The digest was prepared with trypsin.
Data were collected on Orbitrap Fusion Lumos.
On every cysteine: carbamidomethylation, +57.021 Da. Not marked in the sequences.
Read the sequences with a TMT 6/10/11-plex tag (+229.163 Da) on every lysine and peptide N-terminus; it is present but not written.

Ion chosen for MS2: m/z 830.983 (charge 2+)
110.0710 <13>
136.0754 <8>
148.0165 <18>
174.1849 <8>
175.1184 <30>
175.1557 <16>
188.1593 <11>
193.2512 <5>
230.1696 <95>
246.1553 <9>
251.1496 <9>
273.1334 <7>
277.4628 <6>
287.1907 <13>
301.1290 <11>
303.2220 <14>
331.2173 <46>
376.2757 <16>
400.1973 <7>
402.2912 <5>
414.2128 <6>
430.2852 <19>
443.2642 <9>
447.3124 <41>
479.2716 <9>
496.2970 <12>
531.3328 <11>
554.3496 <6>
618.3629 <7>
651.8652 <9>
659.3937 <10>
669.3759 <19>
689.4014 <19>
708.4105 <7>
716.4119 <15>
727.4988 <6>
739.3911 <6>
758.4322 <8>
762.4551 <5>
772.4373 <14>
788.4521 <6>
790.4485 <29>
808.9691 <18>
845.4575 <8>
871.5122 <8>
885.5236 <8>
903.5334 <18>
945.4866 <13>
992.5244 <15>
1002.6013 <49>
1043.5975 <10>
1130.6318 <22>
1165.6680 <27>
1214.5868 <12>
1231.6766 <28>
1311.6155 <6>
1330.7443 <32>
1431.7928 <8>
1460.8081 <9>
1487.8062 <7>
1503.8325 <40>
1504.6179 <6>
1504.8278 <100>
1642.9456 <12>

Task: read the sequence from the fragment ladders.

The neutral mass of the precursor (m/z 830.983, 2+) is 1659.951 Da.

In the y series, reading runs from the C-terminus and begins at water plus a proton (19.018):
y1 175.1184: +156.1006 = R
y2 246.1553: +71.0369 = A
y4 496.2970: +250.1417 = a gap (could be H + L/I, in either order)
y6 758.4322: +262.1352 = a gap (could be V + Y, in either order)
y7 871.5122: +113.0800 = L/I
y9 1043.5975: +172.0853 = a gap (could be A + T, in either order)
y10 1130.6318: +87.0343 = S
y11 1231.6766: +101.0448 = T
y12 1330.7443: +99.0677 = V
Step from the last y ion to MH+: 330.21 = T with the terminal +229.16

b series read N-terminus first; origin at a proton (1.007):
b1 331.2173: +330.2100 = T with the terminal +229.16
b2 430.2852: +99.0679 = V
b3 531.3328: +101.0476 = T
b4 618.3629: +87.0301 = S
b5 689.4014: +71.0385 = A
b6 790.4485: +101.0471 = T
b7 903.5334: +113.0849 = L/I
b8 1002.6013: +99.0679 = V
b9 1165.6680: +163.0667 = Y

So far the sequence reads TVTSATLVY<gap 250.1417>AR, with masses in place of the unread parts. Each L may be isoleucine.

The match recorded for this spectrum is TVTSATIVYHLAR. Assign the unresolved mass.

250.1417 Da is HL, whose residues add up to 250.143.
Whole peptide: calculated 1659.951 Da, measured 1659.951.

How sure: 99%
Matched peaks:
230.1696,whole tag
1002.6013,b8+
331.2173,b1+
1330.7443,y12+
175.1184,y1+
790.4485,b6+
1231.6766,y11+
1165.6680,b9+
1130.6318,y10+
689.4014,b5+
430.2852,b2+
903.5334,b7+
772.4373,b6-H2O+
303.2220,a1+
110.0710,H immonium
496.2970,y4+
531.3328,b3+
301.1290,internal YH
1043.5975,y9+
479.2716,y4-NH3+
246.1553,y2+
251.1496,internal HL
651.8652,b10++
136.0754,Y immonium
885.5236,b7-H2O+
758.4322,y6+
871.5122,y7+
618.3629,b4+
273.1334,internal YH-CO
400.1973,internal VYH
708.4105,b11++
414.2128,internal YHL
762.4551,a6+
402.2912,a2+